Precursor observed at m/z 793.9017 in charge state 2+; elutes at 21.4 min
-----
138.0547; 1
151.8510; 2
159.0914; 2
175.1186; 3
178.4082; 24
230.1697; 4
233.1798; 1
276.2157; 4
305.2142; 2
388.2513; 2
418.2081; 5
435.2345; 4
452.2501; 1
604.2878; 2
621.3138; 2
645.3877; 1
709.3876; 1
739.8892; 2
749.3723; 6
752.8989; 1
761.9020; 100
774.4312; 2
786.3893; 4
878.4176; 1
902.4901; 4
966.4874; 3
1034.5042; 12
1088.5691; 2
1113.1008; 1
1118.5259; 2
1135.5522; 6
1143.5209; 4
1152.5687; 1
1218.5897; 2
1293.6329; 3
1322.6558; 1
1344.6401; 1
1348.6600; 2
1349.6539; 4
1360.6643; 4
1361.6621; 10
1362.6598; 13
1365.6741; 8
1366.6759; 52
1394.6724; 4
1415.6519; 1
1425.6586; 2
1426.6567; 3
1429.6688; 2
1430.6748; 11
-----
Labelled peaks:
175.1186 y1
435.2345 y3
621.3138 y4
749.3723 y5
878.4176 y6
1034.5042 y8
1135.5522 y9
452.2501 b1
709.3876 b4
966.4874 b6
1152.5687 b7
418.2081 y3-NH3
604.2878 y4-NH3
1118.5259 y9-NH3
645.3877 b4-CH4SO
774.4312 b5-CH4SO
902.4901 b6-CH4SO
1088.5691 b7-CH4SO
1394.6724 b9-H2O
761.9020 precursor-CH4SO++
159.0914 immonium W
305.2142 whole tag
Top hit: [TMTpro]-M[Oxidation]TGVEQWPYR
Match confidence: 0.99
Alternative assignments: nothing close
Modified residues: a TMTpro tag on the N-terminus and oxidation on M1
Intensity explained: 50%
Cleavages seen: 7 of 9
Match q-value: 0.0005
Protein match: T-complex protein 1 subunit gamma (CCT3, P49368)
Position in protein: 429-438
Organism: Homo sapiens
Precursor neutral mass: 1585.789 Da
Residues whose order the peaks leave open: G3-V4, P8-Y9

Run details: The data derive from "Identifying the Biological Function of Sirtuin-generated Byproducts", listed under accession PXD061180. Sample from Homo sapiens. Digestion was done with trypsin. How were the spectra acquired? On Orbitrap Fusion Lumos, using HCD.